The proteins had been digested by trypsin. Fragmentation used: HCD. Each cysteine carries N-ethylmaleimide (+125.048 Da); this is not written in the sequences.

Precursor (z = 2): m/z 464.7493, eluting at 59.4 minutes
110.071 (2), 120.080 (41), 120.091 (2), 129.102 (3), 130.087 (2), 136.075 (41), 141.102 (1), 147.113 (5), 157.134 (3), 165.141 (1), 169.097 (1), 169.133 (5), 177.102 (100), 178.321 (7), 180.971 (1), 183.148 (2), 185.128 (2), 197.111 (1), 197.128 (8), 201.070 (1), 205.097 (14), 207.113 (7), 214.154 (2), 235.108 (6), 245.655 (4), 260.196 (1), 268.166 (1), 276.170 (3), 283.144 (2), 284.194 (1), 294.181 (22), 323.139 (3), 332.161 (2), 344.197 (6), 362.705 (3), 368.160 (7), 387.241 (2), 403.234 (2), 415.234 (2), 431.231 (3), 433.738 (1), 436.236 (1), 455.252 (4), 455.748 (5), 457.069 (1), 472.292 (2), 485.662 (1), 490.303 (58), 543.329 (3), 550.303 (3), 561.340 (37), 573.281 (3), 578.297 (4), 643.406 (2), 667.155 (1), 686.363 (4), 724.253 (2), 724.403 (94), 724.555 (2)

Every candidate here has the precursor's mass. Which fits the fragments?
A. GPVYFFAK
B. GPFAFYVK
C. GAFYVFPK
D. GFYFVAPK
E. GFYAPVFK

E, i.e. GFYAPVFK. Matched b and y ions stand at 2 for A, 2 for B, 4 for C, 7 for D and 10 for E.

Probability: 0.99
Matched peaks: {"F immonium": 120.080, "y1-H2O": 129.102, "y1-NH3": 130.087, "Y immonium": 136.075, "internal AP-CO": 141.102, "y1": 147.113, "internal AP": 169.097, "internal PV-CO": 169.133, "a2": 177.102, "internal PV": 197.128, "b2": 205.097, "internal YA-CO": 207.113, "internal YA": 235.108, "y4²⁺": 245.655, "internal APV": 268.166, "y2-H2O": 276.170, "y2": 294.181, "internal YAP": 332.161, "internal PVF": 344.197, "y6²⁺": 362.705, "b3": 368.160, "internal APVF": 415.234, "internal YAPV": 431.231, "y7²⁺": 436.236, "p-H2O²⁺": 455.748, "y4-H2O": 472.292, "y4": 490.303, "y5": 561.340, "y6": 724.403}